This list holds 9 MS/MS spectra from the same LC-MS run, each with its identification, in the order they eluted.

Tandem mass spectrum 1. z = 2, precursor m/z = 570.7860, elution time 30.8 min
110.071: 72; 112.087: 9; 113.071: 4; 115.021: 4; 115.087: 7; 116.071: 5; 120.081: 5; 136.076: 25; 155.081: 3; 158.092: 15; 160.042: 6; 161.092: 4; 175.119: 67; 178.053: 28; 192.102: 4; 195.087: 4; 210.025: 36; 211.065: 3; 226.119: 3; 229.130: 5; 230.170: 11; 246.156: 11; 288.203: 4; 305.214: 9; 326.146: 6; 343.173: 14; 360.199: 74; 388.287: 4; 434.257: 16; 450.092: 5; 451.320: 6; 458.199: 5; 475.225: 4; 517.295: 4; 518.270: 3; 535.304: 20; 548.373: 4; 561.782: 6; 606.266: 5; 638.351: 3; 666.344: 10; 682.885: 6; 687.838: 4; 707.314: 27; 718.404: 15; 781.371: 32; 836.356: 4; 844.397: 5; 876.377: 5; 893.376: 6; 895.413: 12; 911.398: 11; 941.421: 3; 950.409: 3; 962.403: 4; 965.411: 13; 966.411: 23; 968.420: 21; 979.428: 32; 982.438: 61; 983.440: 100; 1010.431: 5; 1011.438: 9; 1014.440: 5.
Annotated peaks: y1 +R (175.12), y2 +A (246.16), y3 +N (360.20), y4 +D (475.23), y5 +M (606.27), y6 +T (707.31), b1 +(tmtpro)-E (434.26), b2 +T (535.30), b3 +M (666.34), b4 +D (781.37), b5 +N (895.41), y1-17 (158.09), y2-17 (229.13), y3-17 (343.17), y4-17 (458.20), b2-18 (517.30), a3 (638.35), prec-18^2 (561.78), imm(R-17) (112.09), tag ion (305.21)
Likeliest peptide: (tmtpro)-ETMDNAR
P(correct): 99%
Mods: a TMTpro tag on the N-terminus | Theoretical neutral mass: 1139.5566 Da | Intensity explained: 37% | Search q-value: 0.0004

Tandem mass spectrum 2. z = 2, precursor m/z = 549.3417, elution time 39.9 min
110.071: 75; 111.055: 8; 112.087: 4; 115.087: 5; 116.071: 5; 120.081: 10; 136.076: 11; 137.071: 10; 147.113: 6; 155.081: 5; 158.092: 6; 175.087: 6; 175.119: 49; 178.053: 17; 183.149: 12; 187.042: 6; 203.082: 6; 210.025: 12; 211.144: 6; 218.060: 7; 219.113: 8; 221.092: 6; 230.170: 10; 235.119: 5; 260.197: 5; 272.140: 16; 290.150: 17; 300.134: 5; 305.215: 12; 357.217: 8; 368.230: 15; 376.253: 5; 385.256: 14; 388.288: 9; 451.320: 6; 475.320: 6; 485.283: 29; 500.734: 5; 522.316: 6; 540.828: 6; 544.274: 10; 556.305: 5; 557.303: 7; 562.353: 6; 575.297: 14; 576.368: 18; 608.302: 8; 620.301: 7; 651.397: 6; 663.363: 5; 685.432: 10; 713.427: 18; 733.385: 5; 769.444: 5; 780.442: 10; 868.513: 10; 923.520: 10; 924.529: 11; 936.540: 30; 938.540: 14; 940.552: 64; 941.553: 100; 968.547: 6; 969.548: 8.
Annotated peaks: y1 +R (175.12), y3 +PI (385.26), y4 +H (522.32), b2 +(tmtpro)-GL (475.32), b3 +T (576.37), b4 +H (713.43), b4^2 (357.22), y1-17 (158.09), y3-17 (368.23), a4 (685.43), prec-17^2 (540.83), imm(H) (110.07), imm(R-17) (112.09), tag ion (305.22)
Likeliest peptide: (tmtpro)-GLTHPIR
P(correct): 85%
Mods: a TMTpro tag on the N-terminus | Theoretical neutral mass: 1096.6678 Da | Intensity explained: 29% | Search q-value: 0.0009

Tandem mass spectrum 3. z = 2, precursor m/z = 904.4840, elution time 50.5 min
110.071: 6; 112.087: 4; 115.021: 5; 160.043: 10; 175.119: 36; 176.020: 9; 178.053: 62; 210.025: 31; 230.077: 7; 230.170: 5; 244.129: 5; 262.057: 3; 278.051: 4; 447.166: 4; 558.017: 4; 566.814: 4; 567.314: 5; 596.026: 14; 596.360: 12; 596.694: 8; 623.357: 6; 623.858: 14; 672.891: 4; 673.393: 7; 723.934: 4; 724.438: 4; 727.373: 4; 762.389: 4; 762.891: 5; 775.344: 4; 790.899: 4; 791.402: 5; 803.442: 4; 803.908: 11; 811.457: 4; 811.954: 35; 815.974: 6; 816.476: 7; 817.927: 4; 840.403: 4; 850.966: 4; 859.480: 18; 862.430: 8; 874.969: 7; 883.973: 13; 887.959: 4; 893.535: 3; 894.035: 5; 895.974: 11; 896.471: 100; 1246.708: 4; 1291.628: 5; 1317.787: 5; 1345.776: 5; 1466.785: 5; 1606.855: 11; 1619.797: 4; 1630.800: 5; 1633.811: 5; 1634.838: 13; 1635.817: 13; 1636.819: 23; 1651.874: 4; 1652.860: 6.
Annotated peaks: y1 +R (175.12), b7^2 (566.81), b8^2 +L (623.36), b9^2 +V (672.89), y3-17 (447.17), prec-17^2 (895.97), imm(R-17) (112.09), b7^2+i (567.31)
Likeliest peptide: (tmtpro)-GRIC(cam)NQVLVC(cam)ER
P(correct): 90%
Mods: a TMTpro tag on the N-terminus, carbamidomethylation on C4 and carbamidomethylation on C10 | Theoretical neutral mass: 1806.9517 Da | Intensity explained: 11% | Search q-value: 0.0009

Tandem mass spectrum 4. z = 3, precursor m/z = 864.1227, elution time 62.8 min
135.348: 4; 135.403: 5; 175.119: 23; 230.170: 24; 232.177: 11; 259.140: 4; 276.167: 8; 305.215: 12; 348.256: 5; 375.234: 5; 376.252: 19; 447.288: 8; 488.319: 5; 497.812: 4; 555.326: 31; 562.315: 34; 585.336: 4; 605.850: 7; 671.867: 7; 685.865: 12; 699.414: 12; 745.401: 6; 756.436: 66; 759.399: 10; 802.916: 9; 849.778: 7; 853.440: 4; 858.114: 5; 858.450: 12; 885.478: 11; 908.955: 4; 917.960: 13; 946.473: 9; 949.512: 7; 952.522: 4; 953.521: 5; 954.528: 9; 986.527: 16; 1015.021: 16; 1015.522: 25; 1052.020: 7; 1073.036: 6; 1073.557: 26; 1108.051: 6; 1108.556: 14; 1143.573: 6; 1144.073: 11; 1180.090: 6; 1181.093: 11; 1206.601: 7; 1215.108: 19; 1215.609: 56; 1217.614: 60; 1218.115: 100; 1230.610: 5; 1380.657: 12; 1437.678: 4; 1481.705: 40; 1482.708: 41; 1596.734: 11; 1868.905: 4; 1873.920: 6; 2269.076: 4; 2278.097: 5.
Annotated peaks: y1 +R (175.12), y2 +T (276.17), y3 +V (375.23), y4 +L (488.32), y6 +PN (699.41), y7 +G (756.44), y8 +E (885.48), y9 +T (986.53), y10 +S (1073.56), y12 +C(cam)F (1380.66), y13 +T (1481.71), y14 +D (1596.73), y15^2 +K(tmtpro) (1015.02), y17^2 +AD (1108.05), b1 +(tmtpro)-A (376.25), b2 +A (447.29), b3 +D (562.32), b4^2 +K(tmtpro) (497.81), b5^2 +D (555.33), b6^2 +T (605.85), b7^2 +C(cam) (685.87), b8^2 +F (759.40), b9^2 +S (802.92), b10^2 +T (853.44), b11^2 +E (917.96), b12^2 +G (946.47), b14^2 +PN (1052.02), b15^2 +L (1108.56), y2-17 (259.14), y5-17 (585.34), b11-18^2 (908.96), b12-18 (1873.92), a1 (348.26), prec-18^3 (858.11), prec-17^3 (858.45), tag ion (305.22), y15^2+i (1015.52), y13+i (1482.71)
Likeliest peptide: (tmtpro)-AADK(tmtpro)DTC(cam)FSTEGPNLVTR
P(correct): 99%
Mods: a TMTpro tag on the N-terminus, a TMTpro tag on K4 and carbamidomethylation on C7 | Theoretical neutral mass: 2589.3354 Da | Intensity explained: 59% | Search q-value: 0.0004

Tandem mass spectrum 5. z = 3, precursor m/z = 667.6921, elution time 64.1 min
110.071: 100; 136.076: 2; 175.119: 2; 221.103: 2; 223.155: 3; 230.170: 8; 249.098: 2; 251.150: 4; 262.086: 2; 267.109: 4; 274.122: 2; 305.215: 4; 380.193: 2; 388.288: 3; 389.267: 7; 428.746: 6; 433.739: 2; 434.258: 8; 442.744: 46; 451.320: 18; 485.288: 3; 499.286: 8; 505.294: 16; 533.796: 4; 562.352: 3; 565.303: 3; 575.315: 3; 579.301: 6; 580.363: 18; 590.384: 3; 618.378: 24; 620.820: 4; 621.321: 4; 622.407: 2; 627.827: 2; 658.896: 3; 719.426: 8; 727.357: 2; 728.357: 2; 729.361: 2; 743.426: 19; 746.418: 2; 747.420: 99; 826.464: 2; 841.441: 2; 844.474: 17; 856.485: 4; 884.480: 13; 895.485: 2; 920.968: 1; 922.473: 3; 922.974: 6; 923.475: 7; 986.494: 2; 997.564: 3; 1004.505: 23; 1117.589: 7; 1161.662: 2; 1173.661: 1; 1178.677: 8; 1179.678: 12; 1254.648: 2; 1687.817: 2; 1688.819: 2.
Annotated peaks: y1 +K(tmtpro) (451.32), y2 +E (580.36), y3 +Y (743.43), y4 +T (844.47), y5 +C(cam) (1004.51), y6 +L (1117.59), y7 +H (1254.65), y7^2 (627.83), b1 +(tmtpro)-E (434.26), b2 +A (505.29), b3 +L (618.38), b4 +E (747.42), b5 +H (884.48), b5^2 (442.74), b6 +L (997.56), b6^2 (499.29), b7^2 +C(cam) (579.30), y2-18 (562.35), y4-18 (826.46), y5-18 (986.49), b5-18^2 (433.74), b8-18^2 (620.82), a3 (590.38), a4 (719.43), a5 (856.49), int(HL-28) (223.16), int(EH-18) (249.10), int(HL) (251.15), int(C(cam)T) (262.09), int(EH) (267.11), int(LC(cam)) (274.12), int(LEH) (380.19), imm(H) (110.07), imm(Y) (136.08), tag ion (305.22), b8-18^2+i (621.32)
Likeliest peptide: (tmtpro)-EALEHLC(cam)TYEK(tmtpro)
P(correct): 99%
Mods: a TMTpro tag on the N-terminus, carbamidomethylation on C7 and a TMTpro tag on K11 | Theoretical neutral mass: 2000.0534 Da | Intensity explained: 82% | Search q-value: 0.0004

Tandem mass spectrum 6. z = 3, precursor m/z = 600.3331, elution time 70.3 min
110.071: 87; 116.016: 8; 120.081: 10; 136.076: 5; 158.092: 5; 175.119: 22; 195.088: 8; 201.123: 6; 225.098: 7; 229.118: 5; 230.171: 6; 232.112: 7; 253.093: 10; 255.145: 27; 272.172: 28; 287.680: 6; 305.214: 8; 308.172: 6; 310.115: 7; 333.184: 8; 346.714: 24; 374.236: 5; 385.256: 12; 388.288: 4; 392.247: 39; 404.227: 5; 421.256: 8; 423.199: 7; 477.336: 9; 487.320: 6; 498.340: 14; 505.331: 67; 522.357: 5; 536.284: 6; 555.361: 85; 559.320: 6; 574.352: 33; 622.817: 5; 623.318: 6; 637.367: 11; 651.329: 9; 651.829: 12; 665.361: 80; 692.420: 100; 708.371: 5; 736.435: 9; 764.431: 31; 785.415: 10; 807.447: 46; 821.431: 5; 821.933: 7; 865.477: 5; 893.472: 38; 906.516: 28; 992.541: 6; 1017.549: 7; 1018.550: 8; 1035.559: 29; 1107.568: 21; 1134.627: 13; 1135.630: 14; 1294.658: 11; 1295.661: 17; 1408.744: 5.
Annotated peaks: y1 +R (175.12), y2 +P (272.17), y3 +L (385.26), y4 +L (498.34), y5 +G (555.36), y6 +H (692.42), y6^2 (346.71), y7 +D (807.45), y7^2 (404.23), y8 +V (906.52), y9 +E (1035.56), y10 +V (1134.63), y11 +C(cam) (1294.66), b1 +(tmtpro)-S (392.25), b2 +I (505.33), b3 +C(cam) (665.36), b4 +V (764.43), b5 +E (893.47), b6 +V (992.54), b7 +D (1107.57), b8^2 +H (622.82), b9^2 +G (651.33), y1-17 (158.09), y2-17 (255.15), y9-18 (1017.55), b2-18 (487.32), a2 (477.34), a3 (637.37), a4 (736.44), a5 (865.48), int(HG) (195.09), int(VE-28) (201.12), int(DH-28) (225.10), int(VE) (229.12), int(DH) (253.09), int(HGL) (308.17), int(DHG) (310.12), int(HGLL) (421.26), int(DHGL) (423.20), imm(H) (110.07), tag ion (305.21), b8^2+i (623.32), b9^2+i (651.83), y9-18+i (1018.55), y10+i (1135.63), y11+i (1295.66)
Likeliest peptide: (tmtpro)-SIC(cam)VEVDHGLLPR
P(correct): 99%
Mods: a TMTpro tag on the N-terminus and carbamidomethylation on C3 | Theoretical neutral mass: 1797.9732 Da | Intensity explained: 88% | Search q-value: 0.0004

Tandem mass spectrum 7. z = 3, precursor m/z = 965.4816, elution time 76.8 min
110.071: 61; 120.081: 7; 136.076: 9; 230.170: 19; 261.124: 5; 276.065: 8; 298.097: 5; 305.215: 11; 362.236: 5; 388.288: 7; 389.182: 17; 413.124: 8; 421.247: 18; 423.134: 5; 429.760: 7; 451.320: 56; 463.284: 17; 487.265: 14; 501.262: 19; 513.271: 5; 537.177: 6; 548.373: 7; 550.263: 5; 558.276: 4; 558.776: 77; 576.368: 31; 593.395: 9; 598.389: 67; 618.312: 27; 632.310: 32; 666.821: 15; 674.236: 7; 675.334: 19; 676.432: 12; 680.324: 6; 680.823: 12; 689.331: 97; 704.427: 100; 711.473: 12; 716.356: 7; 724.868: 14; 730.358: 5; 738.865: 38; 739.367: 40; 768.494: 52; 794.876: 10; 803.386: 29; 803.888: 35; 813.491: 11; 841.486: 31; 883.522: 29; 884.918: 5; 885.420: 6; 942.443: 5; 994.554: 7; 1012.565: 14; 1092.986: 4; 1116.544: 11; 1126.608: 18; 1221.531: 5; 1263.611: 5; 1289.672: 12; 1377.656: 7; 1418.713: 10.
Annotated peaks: y1 +K(tmtpro) (451.32), y2 +F (598.39), y3 +L (711.47), y4 +G (768.49), y5 +D (883.52), y6 +E (1012.57), y7 +N (1126.61), y8 +Y (1289.67), y9 +E (1418.71), b1 +(tmtpro)-G (362.24), b2 +T (463.28), b3 +L (576.37), b4 +Q (704.43), b5 +H (841.49), b5^2 (421.25), b6^2 +C(cam) (501.26), b7 +D (1116.54), b7^2 (558.78), b8 +F (1263.61), b8^2 (632.31), b9 +N (1377.66), b9^2 (689.33), b10^2 +V (738.87), b11^2 +E (803.39), b12^2 +Y (884.92), y6-18 (994.55), b7-17^2 (550.26), b9-18^2 (680.32), b9-17^2 (680.82), b10-17^2 (730.36), b11-17^2 (794.88), a3 (548.37), a4 (676.43), a5 (813.49), int(C(cam)D) (276.07), int(HC(cam)) (298.10), int(HC(cam)D) (413.12), int(C(cam)DF) (423.13), int(C(cam)DFN) (537.18), imm(H) (110.07), imm(F) (120.08), imm(Y) (136.08), tag ion (305.22), b10^2+i (739.37), b11^2+i (803.89), b12^2+i (885.42)
Likeliest peptide: (tmtpro)-GTLQHC(cam)DFNVEYNEDGLFK(tmtpro)
P(correct): 99%
Mods: a TMTpro tag on the N-terminus, carbamidomethylation on C6 and a TMTpro tag on K19 | Theoretical neutral mass: 2893.4202 Da | Intensity explained: 85% | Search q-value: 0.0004

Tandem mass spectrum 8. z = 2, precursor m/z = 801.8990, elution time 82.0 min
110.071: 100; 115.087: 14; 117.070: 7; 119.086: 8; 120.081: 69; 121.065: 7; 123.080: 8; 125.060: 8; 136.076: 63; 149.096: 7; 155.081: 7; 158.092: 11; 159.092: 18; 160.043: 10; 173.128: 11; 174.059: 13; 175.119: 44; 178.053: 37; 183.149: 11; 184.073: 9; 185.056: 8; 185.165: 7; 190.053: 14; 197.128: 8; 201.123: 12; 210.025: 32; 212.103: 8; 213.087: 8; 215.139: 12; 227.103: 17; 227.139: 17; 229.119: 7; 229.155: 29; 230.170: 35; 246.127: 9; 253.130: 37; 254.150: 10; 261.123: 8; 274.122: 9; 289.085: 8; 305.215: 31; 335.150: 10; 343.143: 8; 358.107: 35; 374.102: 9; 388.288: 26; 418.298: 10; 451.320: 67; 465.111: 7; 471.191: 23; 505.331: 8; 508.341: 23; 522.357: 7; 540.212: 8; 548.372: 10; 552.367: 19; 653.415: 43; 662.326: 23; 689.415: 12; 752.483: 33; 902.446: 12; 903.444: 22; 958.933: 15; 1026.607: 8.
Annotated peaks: y1 +K(tmtpro) (451.32), y2 +T (552.37), y3 +T (653.42), y4 +V (752.48), b1 +(ac)-M(ox) (190.05), b3 +DC(cam) (465.11), tag ion (305.22)
Likeliest peptide: (ac)-M(ox)DC(cam)LC(cam)IVTTK(tmtpro)
P(correct): 90%
Mods: acetylation on the N-terminus, oxidation on M1, carbamidomethylation on C3, carbamidomethylation on C5 and a TMTpro tag on K10 | Theoretical neutral mass: 1601.7788 Da | Intensity explained: 17% | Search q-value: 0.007

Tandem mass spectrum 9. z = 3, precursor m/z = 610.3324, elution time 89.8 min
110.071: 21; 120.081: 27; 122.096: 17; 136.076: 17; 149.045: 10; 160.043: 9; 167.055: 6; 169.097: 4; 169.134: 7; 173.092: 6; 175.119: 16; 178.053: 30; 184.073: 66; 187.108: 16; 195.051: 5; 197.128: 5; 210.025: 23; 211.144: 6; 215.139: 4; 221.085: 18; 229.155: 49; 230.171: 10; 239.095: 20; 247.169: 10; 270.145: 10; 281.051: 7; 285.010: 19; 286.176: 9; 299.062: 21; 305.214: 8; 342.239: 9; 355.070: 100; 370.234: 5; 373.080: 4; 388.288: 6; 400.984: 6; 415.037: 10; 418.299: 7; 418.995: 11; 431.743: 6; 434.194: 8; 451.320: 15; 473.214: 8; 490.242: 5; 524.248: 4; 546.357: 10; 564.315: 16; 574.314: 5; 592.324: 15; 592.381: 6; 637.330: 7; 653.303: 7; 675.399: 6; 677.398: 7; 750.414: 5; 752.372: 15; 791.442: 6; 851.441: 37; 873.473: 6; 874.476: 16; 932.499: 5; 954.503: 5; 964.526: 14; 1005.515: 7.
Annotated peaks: y1 +R (175.12), y4 +DSF (524.25), y5 +I (637.33), y6 +L (750.41), y8 +GF (954.50), b1 +(tmtpro)-I (418.30), b2 +Q (546.36), b3 +E (675.40), b6 +EAG (932.50), imm(F) (120.08), tag ion (305.21)
Likeliest peptide: (tmtpro)-IQEEAGFLIDSFR
P(correct): 90%
Mods: a TMTpro tag on the N-terminus | Theoretical neutral mass: 1827.9692 Da | Intensity explained: 12% | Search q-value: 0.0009

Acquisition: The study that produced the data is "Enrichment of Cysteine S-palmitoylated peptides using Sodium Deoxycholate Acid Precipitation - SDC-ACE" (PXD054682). Species listed for the study: Acyrthosiphon pisum and Mus musculus. The study introduces SDC-ACE, an enrichment method for S-palmitoylated peptides based on their co-precipitation with sodium deoxycholate under acidic conditions. It is applied to mouse brain, to six mouse tissues compared by TMTpro labelling, and to brains of diabetic db/db mice versus wild type. Conditions of this sample: material: tissue membrane protein fraction (pooled TMT mix of six tissues); tmt channels: kidney, heart, brain, liver, brown adipose tissue, white adipose tissue (2 replicates each), tissue mixture; extract: SDC-ACE enriched de-palmitoylated peptides; method: TMTpro labelling, high pH RP fractionation, Orbitrap Exploris 480, HCD; fraction: high pH fraction 04. Protease for the digest: trypsin. Which fragmentation method? HCD.